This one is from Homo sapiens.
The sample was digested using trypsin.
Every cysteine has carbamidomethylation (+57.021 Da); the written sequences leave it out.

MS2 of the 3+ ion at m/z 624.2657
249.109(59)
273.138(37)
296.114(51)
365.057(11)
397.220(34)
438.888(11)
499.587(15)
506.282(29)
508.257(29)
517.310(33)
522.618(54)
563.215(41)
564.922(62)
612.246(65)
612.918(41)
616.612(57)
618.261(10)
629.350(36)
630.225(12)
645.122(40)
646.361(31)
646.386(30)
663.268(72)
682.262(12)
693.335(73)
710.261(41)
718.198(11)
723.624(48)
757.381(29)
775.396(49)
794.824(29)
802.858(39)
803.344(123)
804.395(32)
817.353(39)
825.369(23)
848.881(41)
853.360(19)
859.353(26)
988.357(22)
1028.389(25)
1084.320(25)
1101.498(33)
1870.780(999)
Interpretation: HELQANCY[Phospho]EEVKDR
Chance of being right: 0.90
Modifications: phosphorylation on Y8
Chemical formula: C74H116N23O30PS
Calculated mass: 1869.7717 Da
Mass error: +1.9 ppm
Explained intensity: 52%
Backbone bonds with an ion: 7 of 13
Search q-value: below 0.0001
Source protein: Cofilin-1 (CFL1, P23528)
Residues: 133-146
Measured neutral mass: 1869.775 Da
Order not fixed by the main ion series: H1-E2, L3-Q4, A5-N6, V11-R14
Ion assignments: 508.257 = b4+, 517.310 = y4+, 618.261 = precursor-H2O+++, 646.361 = y5+, 682.262 = y10++, 693.335 = b6+, 757.381 = y6-H2O+, 775.396 = y6+, 802.858 = y12++, 825.369 = a7+, 853.360 = b7+, 1870.780 = precursor+